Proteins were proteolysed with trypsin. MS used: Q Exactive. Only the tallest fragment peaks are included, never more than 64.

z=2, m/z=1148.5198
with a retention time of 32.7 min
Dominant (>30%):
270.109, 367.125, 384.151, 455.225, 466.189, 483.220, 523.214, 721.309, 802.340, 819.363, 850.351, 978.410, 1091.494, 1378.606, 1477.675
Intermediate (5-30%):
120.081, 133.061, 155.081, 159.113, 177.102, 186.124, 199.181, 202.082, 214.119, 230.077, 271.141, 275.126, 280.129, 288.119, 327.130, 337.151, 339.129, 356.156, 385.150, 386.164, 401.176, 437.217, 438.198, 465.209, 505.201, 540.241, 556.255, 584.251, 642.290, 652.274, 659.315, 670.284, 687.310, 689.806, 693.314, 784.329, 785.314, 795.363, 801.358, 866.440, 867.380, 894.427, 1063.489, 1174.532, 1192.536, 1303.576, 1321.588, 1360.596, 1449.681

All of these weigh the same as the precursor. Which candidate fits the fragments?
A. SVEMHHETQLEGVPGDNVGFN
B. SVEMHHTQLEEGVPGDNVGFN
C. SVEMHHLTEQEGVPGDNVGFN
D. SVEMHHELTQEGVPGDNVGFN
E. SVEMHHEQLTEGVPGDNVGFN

Choice E, SVEMHHEQLTEGVPGDNVGFN. Matched b and y ions stand at 12 for A, 12 for B, 11 for C, 12 for D and 14 for E.

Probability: 0.99
Annotation: 133.061 (y1); 280.129 (y2); 337.151 (y3); 819.363 (y8); 584.251 (b5); 721.309 (b6); 850.351 (b7); 978.410 (b8); 1091.494 (b9); 1192.536 (b10); 1321.588 (b11); 1378.606 (b12); 689.806 (b12²⁺); 1477.675 (b13); 801.358 (y8-H2O); 802.340 (y8-NH3); 1174.532 (b10-H2O); 1303.576 (b11-H2O); 1360.596 (b12-H2O); 159.113 (a2); 556.255 (a5); 693.314 (a6); 1449.681 (a13); 270.109 (PGD internal); 271.141 (NVG internal); 288.119 (TEG internal); 384.151 (PGDN internal); 386.164 (GDNV internal); 483.220 (PGDNV internal); 540.241 (PGDNVG internal); 120.081 (imm(F))